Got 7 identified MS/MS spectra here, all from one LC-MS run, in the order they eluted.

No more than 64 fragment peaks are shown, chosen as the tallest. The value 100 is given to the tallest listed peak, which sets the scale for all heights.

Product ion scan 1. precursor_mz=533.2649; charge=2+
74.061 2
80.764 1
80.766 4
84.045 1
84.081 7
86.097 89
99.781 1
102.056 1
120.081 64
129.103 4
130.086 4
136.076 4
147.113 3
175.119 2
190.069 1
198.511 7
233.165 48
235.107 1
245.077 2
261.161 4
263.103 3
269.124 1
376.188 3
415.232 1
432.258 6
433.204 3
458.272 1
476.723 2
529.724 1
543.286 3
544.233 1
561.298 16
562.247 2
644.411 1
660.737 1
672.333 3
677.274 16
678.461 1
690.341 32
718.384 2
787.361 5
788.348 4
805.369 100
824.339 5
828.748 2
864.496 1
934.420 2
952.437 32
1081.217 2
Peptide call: LFDEEREK (high)
Ion assignments:
74.061 2 ?
80.764 1 ?
80.766 4 ?
84.045 1 imm. E-H2O
84.081 7 imm. K-NH3
86.097 89 imm. L/I
99.781 1 ?
102.056 1 imm. E
120.081 64 imm. F
129.103 4 y1-H2O
130.086 4 y1-NH3
136.076 4 ?
147.113 3 y1
175.119 2 ?
190.069 1 ?
198.511 7 ?
233.165 48 a2
235.107 1 int. FD-CO
245.077 2 int. DE
261.161 4 b2
263.103 3 int. FD
269.124 1 ?
376.188 3 b3
415.232 1 y3-NH3
432.258 6 y3
433.204 3 ?
458.272 1 ?
476.723 2 y7++
529.724 1 ?
543.286 3 y4-H2O
544.233 1 int. EERE
561.298 16 y4
562.247 2 ?
644.411 1 ?
660.737 1 ?
672.333 3 y5-H2O
677.274 16 ?
678.461 1 ?
690.341 32 y5
718.384 2 ?
787.361 5 y6-H2O
788.348 4 y6-NH3
805.369 100 y6
824.339 5 ?
828.748 2 ?
864.496 1 ?
934.420 2 y7-H2O
952.437 32 y7
1081.217 2 ?

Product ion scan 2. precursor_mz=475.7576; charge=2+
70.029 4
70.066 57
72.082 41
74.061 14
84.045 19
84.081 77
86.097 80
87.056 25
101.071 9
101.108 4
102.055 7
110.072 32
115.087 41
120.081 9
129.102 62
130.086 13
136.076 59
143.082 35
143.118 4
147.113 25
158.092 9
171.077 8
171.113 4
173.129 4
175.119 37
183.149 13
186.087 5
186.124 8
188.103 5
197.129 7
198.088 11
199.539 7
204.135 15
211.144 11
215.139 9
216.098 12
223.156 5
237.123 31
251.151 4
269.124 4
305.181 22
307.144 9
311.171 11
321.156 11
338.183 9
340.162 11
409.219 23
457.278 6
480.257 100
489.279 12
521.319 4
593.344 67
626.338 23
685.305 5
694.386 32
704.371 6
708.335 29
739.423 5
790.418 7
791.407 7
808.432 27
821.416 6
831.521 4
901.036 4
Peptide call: AANTLAAYR (high)
Ion assignments:
70.029 4 ?
70.066 57 ?
72.082 41 ?
74.061 14 imm. T
84.045 19 ?
84.081 77 ?
86.097 80 imm. L/I
87.056 25 imm. N
101.071 9 ?
101.108 4 ?
102.055 7 ?
110.072 32 ?
115.087 41 a2
120.081 9 ?
129.102 62 ?
130.086 13 ?
136.076 59 imm. Y
143.082 35 b2
143.118 4 ?
147.113 25 ?
158.092 9 y1-NH3
171.077 8 ?
171.113 4 ?
173.129 4 ?
175.119 37 y1
183.149 13 ?
186.087 5 int. AN
186.124 8 ?
188.103 5 int. NT-CO
197.129 7 int. TL-H2O
198.088 11 int. NT-H2O
199.539 7 ?
204.135 15 ?
211.144 11 ?
215.139 9 int. TL
216.098 12 int. NT
223.156 5 ?
237.123 31 ?
251.151 4 ?
269.124 4 ?
305.181 22 ?
307.144 9 ?
311.171 11 ?
321.156 11 y2-NH3
338.183 9 y2
340.162 11 b4-H2O
409.219 23 y3
457.278 6 ?
480.257 100 y4
489.279 12 ?
521.319 4 ?
593.344 67 y5
626.338 23 ?
685.305 5 ?
694.386 32 y6
704.371 6 ?
708.335 29 ?
739.423 5 ?
790.418 7 y7-H2O
791.407 7 y7-NH3
808.432 27 y7
821.416 6 ?
831.521 4 ?
901.036 4 ?

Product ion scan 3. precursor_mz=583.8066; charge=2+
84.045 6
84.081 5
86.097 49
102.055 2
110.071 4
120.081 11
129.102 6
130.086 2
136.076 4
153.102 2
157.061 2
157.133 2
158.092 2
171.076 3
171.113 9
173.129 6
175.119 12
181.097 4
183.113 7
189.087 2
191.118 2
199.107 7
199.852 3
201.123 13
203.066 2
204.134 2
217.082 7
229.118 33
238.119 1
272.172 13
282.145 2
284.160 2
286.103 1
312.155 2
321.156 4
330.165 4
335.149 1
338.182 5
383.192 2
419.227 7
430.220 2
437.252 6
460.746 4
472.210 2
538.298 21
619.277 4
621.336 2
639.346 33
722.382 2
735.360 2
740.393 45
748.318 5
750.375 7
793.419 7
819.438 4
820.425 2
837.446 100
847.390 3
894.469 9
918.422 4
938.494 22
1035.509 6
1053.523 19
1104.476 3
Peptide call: IDTPTTTVYR (high)
Ion assignments:
84.045 6 ?
84.081 5 ?
86.097 49 imm. L/I
102.055 2 ?
110.071 4 ?
120.081 11 ?
129.102 6 ?
130.086 2 ?
136.076 4 imm. Y
153.102 2 ?
157.061 2 ?
157.133 2 ?
158.092 2 y1-NH3
171.076 3 ?
171.113 9 int. TP-CO
173.129 6 ?
175.119 12 y1
181.097 4 int. TP-H2O
183.113 7 ?
189.087 2 int. DT-CO
191.118 2 ?
199.107 7 int. TP
199.852 3 ?
201.123 13 a2
203.066 2 ?
204.134 2 ?
217.082 7 int. DT
229.118 33 b2
238.119 1 ?
272.172 13 ?
282.145 2 ?
284.160 2 ?
286.103 1 ?
312.155 2 b3-H2O
321.156 4 y2-NH3
330.165 4 b3
335.149 1 ?
338.182 5 y2
383.192 2 ?
419.227 7 y7++
430.220 2 ?
437.252 6 y3
460.746 4 y8-H2O++
472.210 2 ?
538.298 21 y4
619.277 4 ?
621.336 2 y5-H2O
639.346 33 y5
722.382 2 y6-H2O
735.360 2 ?
740.393 45 y6
748.318 5 ?
750.375 7 ?
793.419 7 ?
819.438 4 y7-H2O
820.425 2 y7-NH3
837.446 100 y7
847.390 3 ?
894.469 9 ?
918.422 4 ?
938.494 22 y8
1035.509 6 y9-H2O
1053.523 19 y9
1104.476 3 ?
Probably mixed in: SDTVDEGEAVEFHC[Carbamidomethyl]R [z=3] - b2 203.066, y2 335.149, y3 472.210, y4 619.277, y5 748.318, y6 847.390, y7 918.422

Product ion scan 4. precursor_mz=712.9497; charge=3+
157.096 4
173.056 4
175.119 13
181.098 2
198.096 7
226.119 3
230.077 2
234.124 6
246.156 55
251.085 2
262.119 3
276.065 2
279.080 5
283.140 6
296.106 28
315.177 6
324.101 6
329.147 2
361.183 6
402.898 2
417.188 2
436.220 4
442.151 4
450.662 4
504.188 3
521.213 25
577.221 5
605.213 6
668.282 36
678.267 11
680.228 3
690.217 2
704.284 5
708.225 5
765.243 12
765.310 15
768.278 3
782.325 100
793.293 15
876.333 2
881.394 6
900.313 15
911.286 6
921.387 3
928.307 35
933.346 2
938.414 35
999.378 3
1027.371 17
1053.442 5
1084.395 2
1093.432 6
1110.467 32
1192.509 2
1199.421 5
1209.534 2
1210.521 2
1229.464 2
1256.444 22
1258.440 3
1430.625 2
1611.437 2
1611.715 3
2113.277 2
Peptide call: C[Carbamidomethyl]YC[Carbamidomethyl]SHGYVGDGVNFC[Carbamidomethyl]DAR (high)
Ion assignments:
157.096 4 int. VG
173.056 4 int. GD
175.119 13 y1
181.098 2 y3++
198.096 7 ?
226.119 3 ?
230.077 2 int. GDG
234.124 6 int. NF-CO
246.156 55 y2
251.085 2 ?
262.119 3 int. NF
276.065 2 int. C[Carbamidomethyl]D
279.080 5 ?
283.140 6 ?
296.106 28 a2
315.177 6 ?
324.101 6 b2
329.147 2 int. VGDG
361.183 6 y3
402.898 2 ?
417.188 2 ?
436.220 4 ?
442.151 4 int. C[Carbamidomethyl]SHG
450.662 4 ?
504.188 3 y4-NH3
521.213 25 y4
577.221 5 ?
605.213 6 ?
668.282 36 y5
678.267 11 b12++
680.228 3 a5
690.217 2 b5-H2O
704.284 5 ?
708.225 5 b5
765.243 12 b6
765.310 15 ?
768.278 3 ?
782.325 100 y6
793.293 15 ?
876.333 2 ?
881.394 6 y7
900.313 15 a7
911.286 6 ?
921.387 3 y8-NH3
928.307 35 b7
933.346 2 ?
938.414 35 y8
999.378 3 a8
1027.371 17 b8
1053.442 5 y9
1084.395 2 b9
1093.432 6 y10-NH3
1110.467 32 y10
1192.509 2 y11-NH3
1199.421 5 b10
1209.534 2 y11
1210.521 2 ?
1229.464 2 ?
1256.444 22 b11
1258.440 3 ?
1430.625 2 ?
1611.437 2 ?
1611.715 3 ?
2113.277 2 ?

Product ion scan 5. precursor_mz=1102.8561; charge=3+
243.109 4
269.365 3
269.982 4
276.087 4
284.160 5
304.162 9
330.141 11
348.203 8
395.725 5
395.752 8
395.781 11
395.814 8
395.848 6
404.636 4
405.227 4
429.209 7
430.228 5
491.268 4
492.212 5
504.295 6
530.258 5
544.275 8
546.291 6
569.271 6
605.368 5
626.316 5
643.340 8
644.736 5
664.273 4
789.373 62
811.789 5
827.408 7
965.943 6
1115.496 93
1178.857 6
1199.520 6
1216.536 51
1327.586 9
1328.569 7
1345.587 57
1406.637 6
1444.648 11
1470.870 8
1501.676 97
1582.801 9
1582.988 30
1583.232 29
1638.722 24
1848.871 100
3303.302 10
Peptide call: LTSQNVDDGNGPFLPIHGVETPNDNELEER (fairly high)
Ion assignments:
243.109 4 int. QN
269.365 3 ?
269.982 4 ?
276.087 4 ?
284.160 5 b3-H2O
304.162 9 y2
330.141 11 int. SQN
348.203 8 int. PIH
395.725 5 ?
395.752 8 ?
395.781 11 ?
395.814 8 ?
395.848 6 ?
404.636 4 ?
405.227 4 int. PIHG
429.209 7 int. SQNV
430.228 5 b4
491.268 4 ?
492.212 5 ?
504.295 6 int. PIHGV
530.258 5 ?
544.275 8 b5
546.291 6 y4
569.271 6 ?
605.368 5 ?
626.316 5 b6-NH3
643.340 8 b6
644.736 5 ?
664.273 4 ?
789.373 62 y6
811.789 5 ?
827.408 7 ?
965.943 6 ?
1115.496 93 y9
1178.857 6 ?
1199.520 6 y10-NH3
1216.536 51 y10
1327.586 9 b13-H2O
1328.569 7 b13-NH3
1345.587 57 b13
1406.637 6 ?
1444.648 11 y12
1470.870 8 ?
1501.676 97 y13
1582.801 9 ?
1582.988 30 ?
1583.232 29 ?
1638.722 24 y14
1848.871 100 y16
3303.302 10 ?

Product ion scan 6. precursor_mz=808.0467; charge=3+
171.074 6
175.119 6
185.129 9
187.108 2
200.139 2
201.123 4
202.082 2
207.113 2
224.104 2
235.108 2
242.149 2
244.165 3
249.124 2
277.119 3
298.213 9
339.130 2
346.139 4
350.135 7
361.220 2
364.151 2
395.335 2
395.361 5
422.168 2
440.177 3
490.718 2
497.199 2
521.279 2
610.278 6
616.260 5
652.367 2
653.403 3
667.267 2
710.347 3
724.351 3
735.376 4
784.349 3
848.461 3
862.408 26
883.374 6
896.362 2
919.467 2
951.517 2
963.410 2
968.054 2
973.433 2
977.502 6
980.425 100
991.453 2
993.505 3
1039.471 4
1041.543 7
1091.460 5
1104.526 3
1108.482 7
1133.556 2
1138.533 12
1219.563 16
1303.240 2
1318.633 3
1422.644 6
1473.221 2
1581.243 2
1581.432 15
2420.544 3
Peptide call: [Gln->pyro-Glu]-QSASTGTSVVVSNLQPGSEC[Carbamidomethyl]QFR (fairly high)
Ion assignments:
171.074 6 a2
175.119 6 y1
185.129 9 ?
187.108 2 int. SV
200.139 2 ?
201.123 4 ?
202.082 2 int. SN
207.113 2 ?
224.104 2 ?
235.108 2 ?
242.149 2 int. LQ
244.165 3 ?
249.124 2 ?
277.119 3 ?
298.213 9 int. VVV
339.130 2 b4-H2O
346.139 4 ?
350.135 7 ?
361.220 2 ?
364.151 2 ?
395.335 2 ?
395.361 5 ?
422.168 2 ?
440.177 3 b5-H2O
490.718 2 y8++
497.199 2 b6-H2O
521.279 2 ?
610.278 6 y4
616.260 5 b7
652.367 2 ?
653.403 3 ?
667.267 2 ?
710.347 3 ?
724.351 3 ?
735.376 4 ?
784.349 3 b9-H2O
848.461 3 ?
862.408 26 ?
883.374 6 y7
896.362 2 ?
919.467 2 ?
951.517 2 ?
963.410 2 ?
968.054 2 ?
973.433 2 ?
977.502 6 ?
980.425 100 y8
991.453 2 ?
993.505 3 ?
1039.471 4 ?
1041.543 7 ?
1091.460 5 y9-NH3
1104.526 3 ?
1108.482 7 y9
1133.556 2 ?
1138.533 12 ?
1219.563 16 ?
1303.240 2 ?
1318.633 3 ?
1422.644 6 y12
1473.221 2 ?
1581.243 2 ?
1581.432 15 ?
2420.544 3 ?

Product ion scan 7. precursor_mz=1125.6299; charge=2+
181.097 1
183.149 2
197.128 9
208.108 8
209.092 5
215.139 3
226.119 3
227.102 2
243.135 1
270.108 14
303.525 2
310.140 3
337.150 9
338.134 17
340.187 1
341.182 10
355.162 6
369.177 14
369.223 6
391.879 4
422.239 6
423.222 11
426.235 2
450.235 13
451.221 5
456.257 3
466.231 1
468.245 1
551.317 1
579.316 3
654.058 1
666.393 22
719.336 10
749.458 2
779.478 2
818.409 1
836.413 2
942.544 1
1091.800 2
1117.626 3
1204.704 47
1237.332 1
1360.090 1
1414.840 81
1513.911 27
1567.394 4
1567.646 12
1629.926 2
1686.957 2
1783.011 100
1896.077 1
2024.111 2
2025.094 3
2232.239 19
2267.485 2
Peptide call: QPEIPGDVPIPSQLLPISPPR (high)
Ion assignments:
181.097 1 ?
183.149 2 ?
197.128 9 int. VP
208.108 8 b2-H2O
209.092 5 b2-NH3
215.139 3 int. EI-CO
226.119 3 b2
227.102 2 int. PE
243.135 1 int. EI
270.108 14 int. PGD
303.525 2 ?
310.140 3 ?
337.150 9 b3-H2O
338.134 17 b3-NH3
340.187 1 int. PEI
341.182 10 ?
355.162 6 b3
369.177 14 int. PGDV
369.223 6 y3
391.879 4 ?
422.239 6 ?
423.222 11 ?
426.235 2 int. IPSQ
450.235 13 b4-H2O
451.221 5 b4-NH3
456.257 3 y4
466.231 1 int. PGDVP
468.245 1 b4
551.317 1 ?
579.316 3 int. PGDVPI
654.058 1 ?
666.393 22 y6
719.336 10 b7-H2O
749.458 2 ?
779.478 2 y7
818.409 1 b8-H2O
836.413 2 b8
942.544 1 ?
1091.800 2 ?
1117.626 3 ?
1204.704 47 y11
1237.332 1 ?
1360.090 1 ?
1414.840 81 y13
1513.911 27 y14
1567.394 4 ?
1567.646 12 ?
1629.926 2 ?
1686.957 2 ?
1783.011 100 y17
1896.077 1 ?
2024.111 2 ?
2025.094 3 ?
2232.239 19 ?
2267.485 2 ?

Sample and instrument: Taxon: Schistosoma mansoni. Recorded for this sample: material: esophageal fragment; time: adult, 45 days after mouse infection. Protein cleavage by trypsin.